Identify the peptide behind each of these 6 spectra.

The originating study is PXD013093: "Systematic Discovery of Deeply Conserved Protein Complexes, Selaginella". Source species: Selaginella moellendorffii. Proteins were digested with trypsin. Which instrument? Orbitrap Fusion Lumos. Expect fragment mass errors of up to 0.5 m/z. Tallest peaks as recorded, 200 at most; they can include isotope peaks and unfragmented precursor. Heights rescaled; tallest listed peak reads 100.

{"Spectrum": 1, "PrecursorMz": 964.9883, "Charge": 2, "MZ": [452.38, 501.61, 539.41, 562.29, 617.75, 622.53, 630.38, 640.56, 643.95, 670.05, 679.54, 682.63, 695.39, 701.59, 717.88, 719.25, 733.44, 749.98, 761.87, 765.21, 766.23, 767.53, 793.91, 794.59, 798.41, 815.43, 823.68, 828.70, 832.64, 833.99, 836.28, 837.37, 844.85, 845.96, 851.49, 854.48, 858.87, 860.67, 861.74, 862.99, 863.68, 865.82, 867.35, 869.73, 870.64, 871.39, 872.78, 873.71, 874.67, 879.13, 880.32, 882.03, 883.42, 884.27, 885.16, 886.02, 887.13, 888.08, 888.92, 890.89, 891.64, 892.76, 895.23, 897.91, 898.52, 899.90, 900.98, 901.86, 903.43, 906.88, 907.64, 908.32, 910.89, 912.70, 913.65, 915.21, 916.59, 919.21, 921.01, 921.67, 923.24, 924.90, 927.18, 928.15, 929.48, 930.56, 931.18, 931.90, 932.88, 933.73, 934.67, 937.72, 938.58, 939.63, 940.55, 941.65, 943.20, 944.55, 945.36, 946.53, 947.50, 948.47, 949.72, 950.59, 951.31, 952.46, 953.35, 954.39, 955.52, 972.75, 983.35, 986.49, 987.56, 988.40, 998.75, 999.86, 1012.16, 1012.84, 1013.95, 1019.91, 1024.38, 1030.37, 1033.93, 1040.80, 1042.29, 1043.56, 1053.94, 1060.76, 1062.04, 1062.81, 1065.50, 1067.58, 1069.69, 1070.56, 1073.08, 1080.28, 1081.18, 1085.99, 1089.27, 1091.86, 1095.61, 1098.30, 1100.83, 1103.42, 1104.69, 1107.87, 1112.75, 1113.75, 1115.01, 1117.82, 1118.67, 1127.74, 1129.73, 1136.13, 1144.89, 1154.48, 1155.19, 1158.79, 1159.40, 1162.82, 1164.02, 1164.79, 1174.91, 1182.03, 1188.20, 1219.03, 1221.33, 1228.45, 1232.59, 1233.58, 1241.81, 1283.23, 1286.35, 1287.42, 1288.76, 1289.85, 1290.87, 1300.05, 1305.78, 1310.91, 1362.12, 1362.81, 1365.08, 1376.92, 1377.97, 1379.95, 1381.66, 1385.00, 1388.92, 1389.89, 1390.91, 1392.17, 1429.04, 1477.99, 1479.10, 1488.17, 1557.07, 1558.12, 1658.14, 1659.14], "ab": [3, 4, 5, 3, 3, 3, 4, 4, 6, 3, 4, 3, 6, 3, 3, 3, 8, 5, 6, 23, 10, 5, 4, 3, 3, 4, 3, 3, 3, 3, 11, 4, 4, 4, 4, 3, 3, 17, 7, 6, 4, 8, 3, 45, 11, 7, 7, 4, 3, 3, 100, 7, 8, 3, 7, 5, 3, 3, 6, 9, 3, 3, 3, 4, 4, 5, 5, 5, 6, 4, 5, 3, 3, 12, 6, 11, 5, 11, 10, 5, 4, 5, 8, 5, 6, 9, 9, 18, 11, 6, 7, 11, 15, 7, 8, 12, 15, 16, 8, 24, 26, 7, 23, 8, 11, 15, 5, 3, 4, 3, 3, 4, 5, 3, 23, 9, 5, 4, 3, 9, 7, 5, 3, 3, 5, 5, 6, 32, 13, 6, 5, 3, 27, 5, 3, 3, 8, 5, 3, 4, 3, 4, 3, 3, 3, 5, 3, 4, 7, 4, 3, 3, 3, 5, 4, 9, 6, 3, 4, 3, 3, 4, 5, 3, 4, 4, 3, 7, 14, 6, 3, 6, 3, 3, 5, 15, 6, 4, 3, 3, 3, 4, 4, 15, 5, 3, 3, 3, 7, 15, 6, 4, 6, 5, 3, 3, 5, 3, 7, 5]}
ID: AVPALTSGYAEPAAEGATPR
ID confidence: 99%
Modified residues: none | Backbone bonds with an ion: 9 of 19 | Protein: H(+)-transporting two-sector ATPase (atp8, F2YIA4) | Species: Selaginella moellendorffii
What each peak is: 701.59 (y7); 869.73 (y9); 998.75 (y10); 1069.69 (y11); 1289.85 (y13); 1376.92 (y14); 1477.99 (y15); 880.32 (y18^2); 640.56 (b7); 860.67 (b9); 1060.76 (b11); 1557.07 (b17); 622.53 (b7-H2O); 679.54 (b8-H2O); 832.64 (a9); 861.74 (b9 M+1); 870.64 (y9 M+1); 999.86 (y10 M+1); 1070.56 (y11 M+1); 1290.87 (y13 M+1); 1377.97 (y14 M+1); 1479.10 (y15 M+1); 1558.12 (b17 M+1)

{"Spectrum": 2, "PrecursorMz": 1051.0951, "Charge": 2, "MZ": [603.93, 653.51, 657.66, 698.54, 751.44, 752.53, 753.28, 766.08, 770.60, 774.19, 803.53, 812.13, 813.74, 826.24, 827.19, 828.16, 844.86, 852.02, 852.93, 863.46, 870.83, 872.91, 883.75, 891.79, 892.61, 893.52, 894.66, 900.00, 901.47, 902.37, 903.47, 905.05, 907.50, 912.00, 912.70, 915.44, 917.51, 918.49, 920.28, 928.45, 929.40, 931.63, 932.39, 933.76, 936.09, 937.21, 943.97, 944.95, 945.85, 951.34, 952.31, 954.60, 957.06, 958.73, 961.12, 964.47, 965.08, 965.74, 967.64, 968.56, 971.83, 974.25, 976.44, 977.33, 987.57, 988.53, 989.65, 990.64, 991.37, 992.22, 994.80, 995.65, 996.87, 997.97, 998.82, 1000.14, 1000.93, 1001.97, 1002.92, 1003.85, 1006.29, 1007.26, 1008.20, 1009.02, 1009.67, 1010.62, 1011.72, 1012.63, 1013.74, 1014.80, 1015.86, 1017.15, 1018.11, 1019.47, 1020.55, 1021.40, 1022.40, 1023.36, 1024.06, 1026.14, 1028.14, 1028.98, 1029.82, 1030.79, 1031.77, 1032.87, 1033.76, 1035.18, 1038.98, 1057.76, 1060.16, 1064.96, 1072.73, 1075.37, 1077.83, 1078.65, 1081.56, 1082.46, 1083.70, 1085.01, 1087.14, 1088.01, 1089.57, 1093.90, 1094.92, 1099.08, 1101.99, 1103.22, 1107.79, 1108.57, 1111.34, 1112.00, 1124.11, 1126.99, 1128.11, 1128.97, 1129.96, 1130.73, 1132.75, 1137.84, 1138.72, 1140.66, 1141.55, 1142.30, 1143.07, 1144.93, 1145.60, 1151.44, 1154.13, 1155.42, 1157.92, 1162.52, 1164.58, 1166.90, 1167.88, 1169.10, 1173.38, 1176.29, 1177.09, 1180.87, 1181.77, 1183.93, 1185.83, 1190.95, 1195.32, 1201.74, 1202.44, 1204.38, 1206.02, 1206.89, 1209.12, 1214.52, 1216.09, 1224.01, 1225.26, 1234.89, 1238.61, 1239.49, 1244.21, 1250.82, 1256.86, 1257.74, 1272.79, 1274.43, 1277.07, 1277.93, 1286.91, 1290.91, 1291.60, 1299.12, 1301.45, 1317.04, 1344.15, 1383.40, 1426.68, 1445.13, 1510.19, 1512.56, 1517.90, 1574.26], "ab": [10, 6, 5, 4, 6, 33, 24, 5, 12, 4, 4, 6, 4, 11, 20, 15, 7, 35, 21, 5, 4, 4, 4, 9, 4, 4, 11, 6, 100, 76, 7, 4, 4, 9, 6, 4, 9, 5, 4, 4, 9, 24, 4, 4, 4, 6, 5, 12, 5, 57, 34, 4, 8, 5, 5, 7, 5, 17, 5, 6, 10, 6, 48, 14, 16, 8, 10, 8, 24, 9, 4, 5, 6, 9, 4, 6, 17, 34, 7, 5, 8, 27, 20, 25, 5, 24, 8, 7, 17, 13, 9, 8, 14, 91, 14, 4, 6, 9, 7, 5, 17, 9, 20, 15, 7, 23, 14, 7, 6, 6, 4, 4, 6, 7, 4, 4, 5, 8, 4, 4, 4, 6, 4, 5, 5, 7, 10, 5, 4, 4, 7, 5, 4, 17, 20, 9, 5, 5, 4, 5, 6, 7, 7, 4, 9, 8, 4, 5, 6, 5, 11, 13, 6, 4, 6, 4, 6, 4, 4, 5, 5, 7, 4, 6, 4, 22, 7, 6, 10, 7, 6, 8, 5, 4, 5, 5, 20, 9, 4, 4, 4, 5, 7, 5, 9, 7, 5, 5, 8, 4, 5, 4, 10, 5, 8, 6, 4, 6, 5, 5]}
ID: SLLTIETADKPGLM(ox)IEILK
ID confidence: 90%
Modified residues: oxidation on M14 | Backbone bonds with an ion: 3 of 18 | Protein: ACT domain-containing protein (SELMODRAFT_101399, D8RTC8) | Species: Selaginella moellendorffii
What each peak is: 1272.79 (y11); 894.66 (y16^2); 951.34 (y17^2)

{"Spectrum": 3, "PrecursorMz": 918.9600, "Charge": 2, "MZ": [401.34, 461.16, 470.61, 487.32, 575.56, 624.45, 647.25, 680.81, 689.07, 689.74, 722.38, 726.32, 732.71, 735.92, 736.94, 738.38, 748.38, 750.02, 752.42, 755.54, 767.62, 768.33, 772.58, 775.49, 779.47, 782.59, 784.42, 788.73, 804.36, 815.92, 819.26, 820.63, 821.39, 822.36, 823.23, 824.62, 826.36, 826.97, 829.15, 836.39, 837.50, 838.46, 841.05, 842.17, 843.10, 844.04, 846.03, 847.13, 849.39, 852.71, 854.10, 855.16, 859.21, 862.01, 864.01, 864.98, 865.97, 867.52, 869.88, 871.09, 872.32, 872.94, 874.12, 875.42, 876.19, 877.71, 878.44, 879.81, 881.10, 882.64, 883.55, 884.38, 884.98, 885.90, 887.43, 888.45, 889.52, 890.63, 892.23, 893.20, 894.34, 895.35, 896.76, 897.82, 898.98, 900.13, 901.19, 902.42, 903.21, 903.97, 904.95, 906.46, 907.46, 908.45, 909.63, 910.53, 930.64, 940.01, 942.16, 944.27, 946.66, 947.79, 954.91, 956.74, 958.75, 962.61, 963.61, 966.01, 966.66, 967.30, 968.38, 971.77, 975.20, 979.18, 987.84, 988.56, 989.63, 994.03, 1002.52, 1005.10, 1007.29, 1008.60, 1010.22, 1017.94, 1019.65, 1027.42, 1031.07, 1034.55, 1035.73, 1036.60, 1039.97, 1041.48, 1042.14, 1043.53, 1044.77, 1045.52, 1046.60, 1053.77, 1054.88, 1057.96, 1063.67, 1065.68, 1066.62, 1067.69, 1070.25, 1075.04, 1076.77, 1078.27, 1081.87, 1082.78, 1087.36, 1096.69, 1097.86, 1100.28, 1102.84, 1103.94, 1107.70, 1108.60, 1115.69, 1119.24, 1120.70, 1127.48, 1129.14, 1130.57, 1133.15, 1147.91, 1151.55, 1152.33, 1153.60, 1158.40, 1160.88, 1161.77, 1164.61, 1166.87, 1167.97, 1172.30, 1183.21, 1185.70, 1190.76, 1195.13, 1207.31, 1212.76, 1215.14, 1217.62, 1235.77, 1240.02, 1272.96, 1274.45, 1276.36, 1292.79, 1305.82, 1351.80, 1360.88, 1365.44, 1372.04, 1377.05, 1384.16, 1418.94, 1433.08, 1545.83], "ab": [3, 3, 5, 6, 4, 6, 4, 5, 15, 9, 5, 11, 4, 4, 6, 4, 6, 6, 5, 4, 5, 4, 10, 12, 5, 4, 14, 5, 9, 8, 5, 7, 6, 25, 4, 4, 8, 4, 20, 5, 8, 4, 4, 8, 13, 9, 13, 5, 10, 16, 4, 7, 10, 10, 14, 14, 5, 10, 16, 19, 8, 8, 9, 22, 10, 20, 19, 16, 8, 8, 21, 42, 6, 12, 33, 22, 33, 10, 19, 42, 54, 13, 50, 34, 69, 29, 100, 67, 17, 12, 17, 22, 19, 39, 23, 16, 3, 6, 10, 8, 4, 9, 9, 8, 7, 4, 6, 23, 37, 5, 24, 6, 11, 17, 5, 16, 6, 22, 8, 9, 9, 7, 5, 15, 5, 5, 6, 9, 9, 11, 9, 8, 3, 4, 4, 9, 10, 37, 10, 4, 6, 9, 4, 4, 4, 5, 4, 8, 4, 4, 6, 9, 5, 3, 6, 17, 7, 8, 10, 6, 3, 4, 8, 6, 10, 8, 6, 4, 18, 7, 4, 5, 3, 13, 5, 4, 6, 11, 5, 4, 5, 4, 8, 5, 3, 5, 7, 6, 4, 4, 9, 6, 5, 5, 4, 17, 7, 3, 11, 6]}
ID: SGSNDPLISNEVHGSPVK
ID confidence: 90%
Modified residues: none | Backbone bonds with an ion: 7 of 17
What each peak is: 487.32 (y5); 624.45 (y6); 852.71 (y8); 966.66 (y9); 1053.77 (y10); 1166.87 (y11); 1377.05 (y13); 689.07 (y13^2); 784.42 (b8); 1036.60 (y10-NH3); 1096.69 (b11-H2O); 1054.88 (y10 M+1); 1097.86 (b11-H2O M+1); 1167.97 (y11 M+1)

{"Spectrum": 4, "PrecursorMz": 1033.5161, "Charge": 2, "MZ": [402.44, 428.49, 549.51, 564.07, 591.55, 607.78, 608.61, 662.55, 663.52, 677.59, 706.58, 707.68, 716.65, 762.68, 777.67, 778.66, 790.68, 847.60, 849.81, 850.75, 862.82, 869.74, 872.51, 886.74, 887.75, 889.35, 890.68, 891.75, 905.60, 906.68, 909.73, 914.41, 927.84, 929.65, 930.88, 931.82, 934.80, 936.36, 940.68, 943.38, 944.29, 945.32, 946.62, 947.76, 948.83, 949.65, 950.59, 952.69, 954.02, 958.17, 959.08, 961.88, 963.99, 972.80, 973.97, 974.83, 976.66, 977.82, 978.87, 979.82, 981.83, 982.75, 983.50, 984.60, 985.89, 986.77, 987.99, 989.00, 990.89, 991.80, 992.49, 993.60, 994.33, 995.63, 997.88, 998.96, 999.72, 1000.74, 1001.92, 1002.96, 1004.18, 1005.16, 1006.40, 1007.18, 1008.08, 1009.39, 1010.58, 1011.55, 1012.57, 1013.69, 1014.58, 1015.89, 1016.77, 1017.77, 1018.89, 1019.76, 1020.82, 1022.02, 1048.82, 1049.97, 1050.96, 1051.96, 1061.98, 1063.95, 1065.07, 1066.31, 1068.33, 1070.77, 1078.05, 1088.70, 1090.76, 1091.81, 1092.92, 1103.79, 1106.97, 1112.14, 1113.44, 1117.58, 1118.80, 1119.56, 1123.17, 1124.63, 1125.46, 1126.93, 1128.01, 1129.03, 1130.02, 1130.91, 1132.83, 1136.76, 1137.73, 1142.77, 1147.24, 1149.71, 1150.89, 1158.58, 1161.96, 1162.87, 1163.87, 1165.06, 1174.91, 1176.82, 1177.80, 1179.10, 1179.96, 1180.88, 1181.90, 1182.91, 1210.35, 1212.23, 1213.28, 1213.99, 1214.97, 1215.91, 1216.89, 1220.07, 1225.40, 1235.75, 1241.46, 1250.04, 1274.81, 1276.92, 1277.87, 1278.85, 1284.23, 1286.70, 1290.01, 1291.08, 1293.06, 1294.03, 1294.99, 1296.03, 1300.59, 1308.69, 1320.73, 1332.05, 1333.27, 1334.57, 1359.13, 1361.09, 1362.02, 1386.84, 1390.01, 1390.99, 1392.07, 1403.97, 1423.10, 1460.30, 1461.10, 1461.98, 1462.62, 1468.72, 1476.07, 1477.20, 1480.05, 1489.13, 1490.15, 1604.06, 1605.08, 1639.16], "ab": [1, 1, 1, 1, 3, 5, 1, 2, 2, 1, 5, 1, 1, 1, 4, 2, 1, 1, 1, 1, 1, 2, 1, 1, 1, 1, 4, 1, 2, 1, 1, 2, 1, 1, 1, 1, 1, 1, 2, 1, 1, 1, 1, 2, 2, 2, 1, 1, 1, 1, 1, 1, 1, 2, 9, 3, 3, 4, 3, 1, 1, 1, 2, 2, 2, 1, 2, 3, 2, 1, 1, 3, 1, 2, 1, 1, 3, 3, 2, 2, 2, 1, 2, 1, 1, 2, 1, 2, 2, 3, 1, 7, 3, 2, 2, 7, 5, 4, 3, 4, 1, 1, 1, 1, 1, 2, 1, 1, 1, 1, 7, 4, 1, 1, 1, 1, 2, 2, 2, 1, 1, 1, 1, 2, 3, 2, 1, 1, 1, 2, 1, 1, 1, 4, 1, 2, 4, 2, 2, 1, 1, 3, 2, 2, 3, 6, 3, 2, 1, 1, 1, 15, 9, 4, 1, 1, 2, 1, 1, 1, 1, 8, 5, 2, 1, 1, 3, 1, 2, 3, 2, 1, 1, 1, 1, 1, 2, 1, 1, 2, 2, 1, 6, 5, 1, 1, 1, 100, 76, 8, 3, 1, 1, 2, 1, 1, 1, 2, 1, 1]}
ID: WYLDVIDAAELADYGPVR
ID confidence: 90%
Modified residues: none | Backbone bonds with an ion: 8 of 17
What each peak is: 591.55 (y5); 706.58 (y6); 777.67 (y7); 890.68 (y8); 1090.76 (y10); 1161.96 (y11); 1276.92 (y12); 1390.01 (y13); 976.66 (b8); 1176.82 (b10); 1290.01 (b11); 707.68 (y6 M+1); 778.66 (y7 M+1); 891.75 (y8 M+1); 1091.81 (y10 M+1); 1162.87 (y11 M+1); 1177.80 (b10 M+1); 1277.87 (y12 M+1); 1291.08 (b11 M+1); 1390.99 (y13 M+1)

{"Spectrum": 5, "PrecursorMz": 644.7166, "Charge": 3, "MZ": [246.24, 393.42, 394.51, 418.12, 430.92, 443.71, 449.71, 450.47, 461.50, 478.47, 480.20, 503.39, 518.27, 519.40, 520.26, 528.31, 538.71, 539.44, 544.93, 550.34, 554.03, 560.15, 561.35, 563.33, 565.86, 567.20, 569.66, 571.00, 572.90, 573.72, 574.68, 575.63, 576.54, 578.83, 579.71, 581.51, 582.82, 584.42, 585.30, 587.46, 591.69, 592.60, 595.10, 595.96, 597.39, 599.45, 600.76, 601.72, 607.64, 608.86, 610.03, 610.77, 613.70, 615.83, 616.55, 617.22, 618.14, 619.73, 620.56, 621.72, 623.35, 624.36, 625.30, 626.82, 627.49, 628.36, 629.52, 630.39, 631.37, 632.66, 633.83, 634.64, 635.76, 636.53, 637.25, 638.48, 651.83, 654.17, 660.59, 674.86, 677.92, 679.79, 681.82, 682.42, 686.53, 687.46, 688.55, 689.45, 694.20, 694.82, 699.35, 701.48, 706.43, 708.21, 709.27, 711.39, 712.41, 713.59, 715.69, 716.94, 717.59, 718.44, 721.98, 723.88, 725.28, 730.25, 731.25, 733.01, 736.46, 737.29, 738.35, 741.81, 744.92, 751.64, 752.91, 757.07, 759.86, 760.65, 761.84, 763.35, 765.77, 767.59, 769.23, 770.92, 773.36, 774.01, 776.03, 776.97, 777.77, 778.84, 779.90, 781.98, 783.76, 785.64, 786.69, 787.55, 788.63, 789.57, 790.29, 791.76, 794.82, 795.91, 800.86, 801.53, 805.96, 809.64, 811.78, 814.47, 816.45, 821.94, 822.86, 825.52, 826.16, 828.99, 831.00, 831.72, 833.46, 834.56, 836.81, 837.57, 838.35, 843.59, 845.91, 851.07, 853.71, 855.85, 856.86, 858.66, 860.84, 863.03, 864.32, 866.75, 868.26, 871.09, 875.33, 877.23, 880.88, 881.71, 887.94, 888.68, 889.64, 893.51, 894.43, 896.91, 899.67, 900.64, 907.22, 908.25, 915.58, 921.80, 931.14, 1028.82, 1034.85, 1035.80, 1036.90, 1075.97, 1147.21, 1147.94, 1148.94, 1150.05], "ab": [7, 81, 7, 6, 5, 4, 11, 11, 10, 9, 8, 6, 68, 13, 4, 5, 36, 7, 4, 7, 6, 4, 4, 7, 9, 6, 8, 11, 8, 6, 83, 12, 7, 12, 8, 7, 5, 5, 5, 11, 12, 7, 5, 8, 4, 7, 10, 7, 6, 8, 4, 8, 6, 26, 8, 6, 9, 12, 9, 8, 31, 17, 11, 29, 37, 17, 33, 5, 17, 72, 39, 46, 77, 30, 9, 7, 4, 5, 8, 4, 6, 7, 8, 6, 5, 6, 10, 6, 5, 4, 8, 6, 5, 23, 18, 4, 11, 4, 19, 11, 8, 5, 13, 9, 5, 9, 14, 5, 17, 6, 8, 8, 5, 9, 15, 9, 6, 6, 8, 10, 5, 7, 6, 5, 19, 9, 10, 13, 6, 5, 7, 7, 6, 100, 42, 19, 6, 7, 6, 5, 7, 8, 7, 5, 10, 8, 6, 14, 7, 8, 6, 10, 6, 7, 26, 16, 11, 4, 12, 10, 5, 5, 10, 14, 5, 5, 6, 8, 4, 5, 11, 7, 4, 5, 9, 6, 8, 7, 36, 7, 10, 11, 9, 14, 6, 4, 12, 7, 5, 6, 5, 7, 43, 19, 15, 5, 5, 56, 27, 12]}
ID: LGLPELQLGIIPGLGGTQR
ID confidence: 99%
Modified residues: none | Backbone bonds with an ion: 6 of 18
What each peak is: 688.55 (y7); 785.64 (y8); 393.42 (y8^2); 591.69 (y12^2); 751.64 (b7); 921.80 (b9); 1034.85 (b10); 518.27 (b10^2); 1147.94 (b11); 574.68 (b11^2); 623.35 (b12^2); 708.21 (b14^2); 461.50 (y4 or b9^2); 689.45 (y7 M+1); 786.69 (y8 M+1); 1035.80 (b10 M+1); 1148.94 (b11 M+1)

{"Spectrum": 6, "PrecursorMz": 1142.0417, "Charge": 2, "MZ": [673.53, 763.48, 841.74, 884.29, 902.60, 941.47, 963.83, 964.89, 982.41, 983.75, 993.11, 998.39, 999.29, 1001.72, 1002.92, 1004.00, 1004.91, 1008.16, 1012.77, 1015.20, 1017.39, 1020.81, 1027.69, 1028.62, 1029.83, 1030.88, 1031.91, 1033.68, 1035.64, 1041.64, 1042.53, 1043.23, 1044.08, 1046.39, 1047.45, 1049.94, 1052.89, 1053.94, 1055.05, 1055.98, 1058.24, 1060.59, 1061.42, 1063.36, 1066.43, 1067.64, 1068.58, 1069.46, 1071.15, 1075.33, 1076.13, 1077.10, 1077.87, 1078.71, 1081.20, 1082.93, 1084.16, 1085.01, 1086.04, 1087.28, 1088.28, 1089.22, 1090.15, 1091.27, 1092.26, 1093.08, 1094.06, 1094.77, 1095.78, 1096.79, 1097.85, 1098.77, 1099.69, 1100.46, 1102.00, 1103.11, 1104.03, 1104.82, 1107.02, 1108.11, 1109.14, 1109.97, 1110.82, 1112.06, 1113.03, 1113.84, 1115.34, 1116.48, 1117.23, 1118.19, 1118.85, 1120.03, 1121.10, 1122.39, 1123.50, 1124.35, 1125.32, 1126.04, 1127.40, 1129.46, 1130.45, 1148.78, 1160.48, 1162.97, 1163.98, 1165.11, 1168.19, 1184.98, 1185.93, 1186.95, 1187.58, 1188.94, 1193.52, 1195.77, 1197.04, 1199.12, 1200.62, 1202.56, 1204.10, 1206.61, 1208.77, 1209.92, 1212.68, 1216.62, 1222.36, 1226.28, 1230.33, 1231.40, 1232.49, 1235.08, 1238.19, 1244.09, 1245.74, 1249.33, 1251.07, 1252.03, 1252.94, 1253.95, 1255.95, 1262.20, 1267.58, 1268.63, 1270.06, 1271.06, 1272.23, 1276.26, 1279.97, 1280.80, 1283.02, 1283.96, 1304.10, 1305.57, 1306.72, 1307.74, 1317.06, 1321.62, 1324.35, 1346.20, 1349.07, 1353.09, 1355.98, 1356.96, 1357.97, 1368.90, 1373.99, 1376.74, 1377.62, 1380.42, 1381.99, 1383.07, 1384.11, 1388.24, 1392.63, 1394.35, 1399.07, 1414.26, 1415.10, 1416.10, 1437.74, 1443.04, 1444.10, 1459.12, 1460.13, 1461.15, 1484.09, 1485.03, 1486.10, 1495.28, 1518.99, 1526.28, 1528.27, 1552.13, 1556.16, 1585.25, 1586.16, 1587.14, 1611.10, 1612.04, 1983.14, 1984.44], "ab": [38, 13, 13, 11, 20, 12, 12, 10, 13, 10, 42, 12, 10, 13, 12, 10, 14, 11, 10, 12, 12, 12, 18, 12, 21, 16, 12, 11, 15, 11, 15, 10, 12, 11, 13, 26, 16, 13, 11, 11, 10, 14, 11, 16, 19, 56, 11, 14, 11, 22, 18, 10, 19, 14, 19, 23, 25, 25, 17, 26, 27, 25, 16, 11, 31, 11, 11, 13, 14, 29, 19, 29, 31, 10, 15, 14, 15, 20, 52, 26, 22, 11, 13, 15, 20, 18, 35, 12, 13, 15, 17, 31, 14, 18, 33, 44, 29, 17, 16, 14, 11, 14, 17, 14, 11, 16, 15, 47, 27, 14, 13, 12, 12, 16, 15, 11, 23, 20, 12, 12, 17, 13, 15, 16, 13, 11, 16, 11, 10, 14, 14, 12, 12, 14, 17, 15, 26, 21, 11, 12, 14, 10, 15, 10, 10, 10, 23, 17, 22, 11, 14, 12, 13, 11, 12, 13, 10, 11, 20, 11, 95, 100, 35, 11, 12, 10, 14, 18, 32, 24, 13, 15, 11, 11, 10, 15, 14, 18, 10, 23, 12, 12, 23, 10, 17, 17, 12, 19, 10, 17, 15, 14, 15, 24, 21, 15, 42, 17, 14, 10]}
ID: HYLGQEIYMFVNDPSDNIK
ID confidence: 90%
Modified residues: none | Backbone bonds with an ion: 7 of 18
What each peak is: 673.53 (y6); 902.60 (y8); 1001.72 (y9); 1148.78 (y10); 1279.97 (y11); 1443.04 (y12); 1983.14 (y17); 841.74 (b7); 1381.99 (b11); 1611.10 (b13); 1280.80 (y11 M+1); 1383.07 (b11 M+1); 1444.10 (y12 M+1); 1612.04 (b13 M+1)